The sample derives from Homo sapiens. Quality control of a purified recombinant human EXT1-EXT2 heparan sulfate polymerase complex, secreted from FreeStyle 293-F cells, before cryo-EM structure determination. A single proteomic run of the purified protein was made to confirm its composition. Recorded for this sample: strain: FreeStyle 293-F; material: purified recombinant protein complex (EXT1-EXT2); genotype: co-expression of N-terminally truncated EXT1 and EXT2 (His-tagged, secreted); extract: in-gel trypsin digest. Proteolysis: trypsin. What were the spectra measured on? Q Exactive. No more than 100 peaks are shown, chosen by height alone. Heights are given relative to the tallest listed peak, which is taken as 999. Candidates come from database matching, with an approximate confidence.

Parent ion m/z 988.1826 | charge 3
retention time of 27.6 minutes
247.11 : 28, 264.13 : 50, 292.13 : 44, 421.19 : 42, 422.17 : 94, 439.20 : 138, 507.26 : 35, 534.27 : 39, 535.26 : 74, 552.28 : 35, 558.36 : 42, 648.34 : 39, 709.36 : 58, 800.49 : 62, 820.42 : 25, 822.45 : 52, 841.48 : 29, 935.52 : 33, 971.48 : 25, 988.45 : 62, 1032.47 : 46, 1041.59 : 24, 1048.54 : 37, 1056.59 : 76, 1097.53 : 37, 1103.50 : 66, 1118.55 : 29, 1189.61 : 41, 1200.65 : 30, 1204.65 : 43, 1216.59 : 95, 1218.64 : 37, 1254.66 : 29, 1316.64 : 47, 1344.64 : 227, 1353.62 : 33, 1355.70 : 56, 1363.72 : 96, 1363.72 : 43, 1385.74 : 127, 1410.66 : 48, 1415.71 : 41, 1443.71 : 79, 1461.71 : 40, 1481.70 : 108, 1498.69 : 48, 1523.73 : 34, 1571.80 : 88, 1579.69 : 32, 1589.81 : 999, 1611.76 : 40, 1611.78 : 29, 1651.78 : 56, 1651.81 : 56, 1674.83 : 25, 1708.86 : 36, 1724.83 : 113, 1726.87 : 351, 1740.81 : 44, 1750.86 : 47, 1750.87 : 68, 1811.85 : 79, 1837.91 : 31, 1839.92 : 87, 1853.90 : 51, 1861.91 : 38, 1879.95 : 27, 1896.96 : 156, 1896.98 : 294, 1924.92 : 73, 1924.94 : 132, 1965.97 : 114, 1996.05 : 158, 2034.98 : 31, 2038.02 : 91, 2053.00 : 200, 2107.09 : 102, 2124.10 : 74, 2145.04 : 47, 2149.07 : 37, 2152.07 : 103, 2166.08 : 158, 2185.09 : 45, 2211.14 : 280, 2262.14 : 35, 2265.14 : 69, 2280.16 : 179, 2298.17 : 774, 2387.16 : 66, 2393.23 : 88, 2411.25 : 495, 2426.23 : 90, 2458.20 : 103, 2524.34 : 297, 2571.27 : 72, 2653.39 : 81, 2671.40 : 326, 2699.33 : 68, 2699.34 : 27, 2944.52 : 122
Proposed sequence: QYFLLSSQVGLHPEYREDLEALQVK
Probability: 99%
Next best: -
Elemental formula: C135H208N34O41
Monoisotopic mass: 2961.5236 Da
Explained intensity: 58%
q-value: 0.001
Protein: Exostosin-2 (EXT2, Q93063)
Protein's organism: Homo sapiens
Precursor neutral mass: 2961.526 Da
Peak annotations: 264.13 (a(2)+) | 292.13 (b(2)+) | 421.19 (b(3)-H2O+) | 422.17 (b(3)-NH3+) | 439.20 (b(3)+) | 534.27 (b(4)-H2O+) | 535.26 (b(4)-NH3+) | 552.28 (b(4)+) | 558.36 (y(5)+) | 648.34 (b(5)-NH3+) | 800.49 (y(7)+) | 1048.54 (b(9)-H2O+) | 1200.65 (y(10)+) | 1218.64 (b(11)-H2O+) | 1363.72 (y(11)+) | 1571.80 (y(13)-H2O+) | 1589.81 (y(13)+) | 1708.86 (y(14)-H2O+) | 1726.87 (y(14)+) | 1879.95 (y(16)-NH3+) | 1896.98 (y(16)+) | 1996.05 (y(17)+) | 2107.09 (y(18)-NH3+) | 2124.10 (y(18)+) | 2145.04 (b(18)-H2O+) | 2211.14 (y(19)+) | 2280.16 (y(20)-H2O+) | 2298.17 (y(20)+) | 2387.16 (b(20)-H2O+) | 2393.23 (y(21)-H2O+) | 2411.25 (y(21)+) | 2458.20 (b(21)-H2O+) | 2524.34 (y(22)+) | 2571.27 (b(22)-H2O+) | 2653.39 (y(23)-H2O+) | 2671.40 (y(23)+) | 2699.34 (b(23)-H2O+)